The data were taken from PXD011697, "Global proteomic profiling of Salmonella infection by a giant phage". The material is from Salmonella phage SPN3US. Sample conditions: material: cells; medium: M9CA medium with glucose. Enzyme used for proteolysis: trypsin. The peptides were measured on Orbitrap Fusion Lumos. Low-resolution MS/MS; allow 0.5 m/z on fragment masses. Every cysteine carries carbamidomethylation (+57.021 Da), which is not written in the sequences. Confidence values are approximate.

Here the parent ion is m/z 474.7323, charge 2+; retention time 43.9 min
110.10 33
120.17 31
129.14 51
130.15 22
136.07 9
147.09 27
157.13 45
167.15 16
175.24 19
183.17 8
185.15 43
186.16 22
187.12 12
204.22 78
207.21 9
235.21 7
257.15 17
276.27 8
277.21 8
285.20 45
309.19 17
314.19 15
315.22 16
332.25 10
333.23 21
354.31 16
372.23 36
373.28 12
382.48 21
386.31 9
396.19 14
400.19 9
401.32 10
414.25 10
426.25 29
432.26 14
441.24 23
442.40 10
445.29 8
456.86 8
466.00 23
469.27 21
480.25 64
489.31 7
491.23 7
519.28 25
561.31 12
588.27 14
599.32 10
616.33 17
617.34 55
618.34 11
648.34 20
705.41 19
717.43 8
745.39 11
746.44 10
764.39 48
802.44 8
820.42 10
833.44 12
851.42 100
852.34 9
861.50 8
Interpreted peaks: 147.09: y1; 204.22: y2; 333.23: y3; 480.25: y4; 617.34: y5; 764.39: y6; 851.42: y7; 426.25: y7 2+; 185.15: b2; 332.25: b3; 469.27: b4; 235.21: b4 2+; 616.33: b5; 745.39: b6; 802.44: b7; 129.14: y1-H2O; 315.22: y3-H2O; 833.44: y7-H2O; 167.15: b2-H2O; 314.19: b3-H2O; 157.13: a2; 717.43: a6; 466.00: p-H2O 2+; 110.10: imm H; 120.17: imm F; 618.34: y5 iso1; 852.34: y7 iso1
ID: PSFHFEGK
Confidence in the match: confident
Lower-ranked matches: none
Modifications: none
Molecular formula: C45H61N11O12
Calculated mass: 947.4501 Da
Error: -0.1 ppm
Bond coverage: 7 of 7
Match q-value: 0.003
Stretches of unproven order: none